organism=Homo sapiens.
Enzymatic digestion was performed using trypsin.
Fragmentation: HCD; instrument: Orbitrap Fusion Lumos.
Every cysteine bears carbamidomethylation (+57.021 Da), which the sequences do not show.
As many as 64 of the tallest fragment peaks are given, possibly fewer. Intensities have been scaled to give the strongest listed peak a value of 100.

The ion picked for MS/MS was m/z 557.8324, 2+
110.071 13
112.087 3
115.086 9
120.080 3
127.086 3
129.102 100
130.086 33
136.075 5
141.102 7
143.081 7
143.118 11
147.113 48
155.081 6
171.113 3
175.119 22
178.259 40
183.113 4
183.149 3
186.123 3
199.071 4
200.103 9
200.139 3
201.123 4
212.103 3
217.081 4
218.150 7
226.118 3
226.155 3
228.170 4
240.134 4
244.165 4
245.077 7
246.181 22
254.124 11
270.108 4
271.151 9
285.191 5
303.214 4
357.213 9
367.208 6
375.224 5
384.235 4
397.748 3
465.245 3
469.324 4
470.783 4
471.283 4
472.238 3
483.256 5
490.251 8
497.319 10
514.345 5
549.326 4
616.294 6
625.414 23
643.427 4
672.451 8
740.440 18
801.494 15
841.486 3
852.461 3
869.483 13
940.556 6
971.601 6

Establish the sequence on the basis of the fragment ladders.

Since the precursor at m/z 557.8324 has charge 2+, its neutral mass is 1113.650 Da.

y-ion ladder, read starting at the C-terminus, from H2O plus a proton (19.018):
y1 147.113: +128.095 = K
y2 246.181: +99.068 = V
y3 375.224: +129.043 = E
y4 490.251: +115.027 = possibly D
From the end of the y ladder to the whole peptide (MH+): 624.41 = residues left unassigned

Here is the b series, read from the N-terminus and starting from a proton (1.007):
b2 271.151: +270.144 = possibly N + R
b3 384.235: +113.084 = L/I
b4 497.319: +113.084 = L/I
b5 625.414: +128.095 = K
b6 740.440: +115.026 = possibly D
b7 869.483: +129.043 = E
MH+ less water exceeds the last b ion by 227.16, corresponding to possibly K + V

That gives [270.144]LLK[115.026]EVK; these steps do not settle the rest. Mass does not tell L from I, so L stands for either.

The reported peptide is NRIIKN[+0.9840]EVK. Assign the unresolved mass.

270.144 Da is NR, whose residues add up to 270.144.
115.026 Da is N[+0.9840], whose residues add up to 115.027.
Calculated mass 1113.651 Da; observed 1113.650 Da.

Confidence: confident
What each peak is: 129.102 [y1-H2O] | 147.113 [y1] | 130.086 [y1-NH3] | 625.414 [b5] | 246.181 [y2] | 740.440 [b6] | 869.483 [b7] | 254.124 [b2-NH3] | 497.319 [b4] | 271.151 [b2] | 357.213 [y3-H2O] | 490.251 [y4] | 367.208 [b3-NH3] | 375.224 [y3] | 384.235 [b3] | 469.324 [a4] | 228.170 [y2-H2O] | 472.238 [y4-H2O] | 852.461 [b7-NH3] | 841.486 [a7] | 112.087 [imm(R-NH3)]